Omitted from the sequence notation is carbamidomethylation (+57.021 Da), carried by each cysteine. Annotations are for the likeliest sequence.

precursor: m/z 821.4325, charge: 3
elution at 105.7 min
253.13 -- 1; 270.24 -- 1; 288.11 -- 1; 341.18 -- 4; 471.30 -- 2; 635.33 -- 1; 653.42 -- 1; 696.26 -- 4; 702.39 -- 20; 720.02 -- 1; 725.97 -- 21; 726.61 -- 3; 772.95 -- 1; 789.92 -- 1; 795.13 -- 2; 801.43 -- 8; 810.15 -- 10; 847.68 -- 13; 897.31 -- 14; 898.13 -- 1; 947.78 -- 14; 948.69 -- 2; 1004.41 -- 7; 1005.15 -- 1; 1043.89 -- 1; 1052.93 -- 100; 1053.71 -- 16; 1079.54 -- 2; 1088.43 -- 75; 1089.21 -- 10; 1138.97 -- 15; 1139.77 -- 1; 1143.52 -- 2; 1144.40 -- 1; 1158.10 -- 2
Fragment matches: 847.68 [y15++], 897.31 [y16++ +V], 947.78 [y17++ +T], 1004.41 [y18++ +L], 1052.93 [y19++ +P], 702.39 [y19+++], 1088.43 [y20++ +A], 1138.97 [y21++ +T], 696.26 [y19-H2O+++], 341.18 [b3-H2O]
First choice: WTAPLTVDETVYAQSLTDKPVK [highly likely, 90%]
PTMs: none
Chemical formula: C112H176N26O36
Calculated monoisotopic mass: 2461.2741 Da
Explained intensity: 74%
Bonds covered: 7 of 21

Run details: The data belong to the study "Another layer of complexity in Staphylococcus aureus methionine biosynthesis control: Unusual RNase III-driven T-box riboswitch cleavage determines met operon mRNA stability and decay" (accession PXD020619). The sample comes from Staphylococcus aureus subsp. aureus str. Newman. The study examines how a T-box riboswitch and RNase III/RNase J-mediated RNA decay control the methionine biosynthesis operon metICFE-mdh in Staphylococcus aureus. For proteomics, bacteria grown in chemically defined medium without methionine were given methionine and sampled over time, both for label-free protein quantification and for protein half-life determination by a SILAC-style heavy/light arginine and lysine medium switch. Proteolytic enzyme: trypsin. These are CID spectra. Expect fragment mass errors of up to 0.5 m/z.